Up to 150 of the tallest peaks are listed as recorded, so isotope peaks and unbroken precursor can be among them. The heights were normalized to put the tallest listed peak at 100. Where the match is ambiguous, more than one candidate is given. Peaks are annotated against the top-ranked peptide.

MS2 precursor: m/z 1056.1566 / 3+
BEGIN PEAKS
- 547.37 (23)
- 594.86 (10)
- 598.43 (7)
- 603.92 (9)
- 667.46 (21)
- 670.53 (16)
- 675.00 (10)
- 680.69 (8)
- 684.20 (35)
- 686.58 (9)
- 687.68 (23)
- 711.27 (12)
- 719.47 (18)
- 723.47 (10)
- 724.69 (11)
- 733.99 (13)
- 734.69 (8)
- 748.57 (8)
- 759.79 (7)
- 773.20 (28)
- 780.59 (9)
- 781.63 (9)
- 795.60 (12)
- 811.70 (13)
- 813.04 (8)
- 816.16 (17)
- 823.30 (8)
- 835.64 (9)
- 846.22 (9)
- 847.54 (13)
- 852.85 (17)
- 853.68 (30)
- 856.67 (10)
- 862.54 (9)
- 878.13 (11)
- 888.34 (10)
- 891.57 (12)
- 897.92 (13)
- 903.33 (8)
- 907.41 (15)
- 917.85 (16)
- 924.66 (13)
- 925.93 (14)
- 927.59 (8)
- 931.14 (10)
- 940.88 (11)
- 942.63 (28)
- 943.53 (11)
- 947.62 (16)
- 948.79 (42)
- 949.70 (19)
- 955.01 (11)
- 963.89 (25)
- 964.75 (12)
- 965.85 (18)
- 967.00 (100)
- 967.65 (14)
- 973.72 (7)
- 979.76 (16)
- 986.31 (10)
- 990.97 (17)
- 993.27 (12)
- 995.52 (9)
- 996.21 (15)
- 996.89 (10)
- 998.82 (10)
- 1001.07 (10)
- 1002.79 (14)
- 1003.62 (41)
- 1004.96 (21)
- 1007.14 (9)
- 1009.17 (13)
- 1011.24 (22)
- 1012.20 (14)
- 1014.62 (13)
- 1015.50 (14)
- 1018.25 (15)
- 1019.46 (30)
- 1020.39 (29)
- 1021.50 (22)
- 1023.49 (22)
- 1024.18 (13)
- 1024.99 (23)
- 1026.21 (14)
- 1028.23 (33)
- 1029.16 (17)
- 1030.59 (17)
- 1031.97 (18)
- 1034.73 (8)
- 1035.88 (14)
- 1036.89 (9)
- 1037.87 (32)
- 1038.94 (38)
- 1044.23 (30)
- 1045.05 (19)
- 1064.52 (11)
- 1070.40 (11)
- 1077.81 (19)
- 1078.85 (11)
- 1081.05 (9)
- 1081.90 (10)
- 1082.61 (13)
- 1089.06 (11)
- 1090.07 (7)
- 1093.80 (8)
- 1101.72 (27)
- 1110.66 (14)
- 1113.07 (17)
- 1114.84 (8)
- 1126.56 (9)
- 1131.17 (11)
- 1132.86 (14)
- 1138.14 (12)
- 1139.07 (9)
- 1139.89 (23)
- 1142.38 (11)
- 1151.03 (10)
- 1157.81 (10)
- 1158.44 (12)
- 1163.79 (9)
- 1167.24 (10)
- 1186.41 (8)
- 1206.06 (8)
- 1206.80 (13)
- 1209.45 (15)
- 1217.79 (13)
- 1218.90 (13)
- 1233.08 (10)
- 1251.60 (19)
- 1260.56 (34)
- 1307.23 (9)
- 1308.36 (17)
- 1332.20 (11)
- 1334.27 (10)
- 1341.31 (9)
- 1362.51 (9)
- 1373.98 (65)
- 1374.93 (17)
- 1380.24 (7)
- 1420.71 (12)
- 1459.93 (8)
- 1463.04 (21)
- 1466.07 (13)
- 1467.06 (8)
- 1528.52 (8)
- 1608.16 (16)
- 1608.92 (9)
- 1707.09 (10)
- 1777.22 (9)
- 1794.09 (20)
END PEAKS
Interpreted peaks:
547.37: y5
719.47: y7
847.54: y8
948.79: y9
1077.81: y10
1373.98: y13
816.16: y16++
942.63: b10
1110.66: b12
684.20: b15++
1466.07: b16
1794.09: b20
1260.56: b27++
927.59: y19-H2O++
924.66: b10-H2O
1093.80: b12-NH3
1163.79: b13-H2O
795.60: b9-H2O or b18-H2O++
943.53: b10 iso1
949.70: y9 iso1
1078.85: y10 iso1
1374.93: y13 iso1
1467.06: b16 iso1
Proposed peptides: {"QAGTEAPSAEPAANAVAADAPAQETQATGDAER": "90%"}
PTMs: none
Theoretical neutral mass: 3165.4447 Da
Cleavages seen: 12 of 32
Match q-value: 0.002
From protein: HECT-type E3 ubiquitin transferase (UPL1-1, D8T159)
Residues: 2323-2355
Species: Selaginella moellendorffii
Measured neutral mass: 3165.448 Da
Order not shown by the fragments: Q1-E10, P11-A12, A13-A15, A18-A20, P21-Q23, G29-R33

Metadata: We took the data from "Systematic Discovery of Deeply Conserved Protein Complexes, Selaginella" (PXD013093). In terms of species, the sample is from Selaginella moellendorffii. Recorded for this sample: run type: fraction series; material: green tissue; extract: native protein extract, size exclusion chromatography; fraction: SEC fraction 04. The enzyme used for digestion was trypsin. Measurements were performed with Orbitrap Fusion Lumos as the instrument. Expect fragment mass errors of up to 0.5 m/z.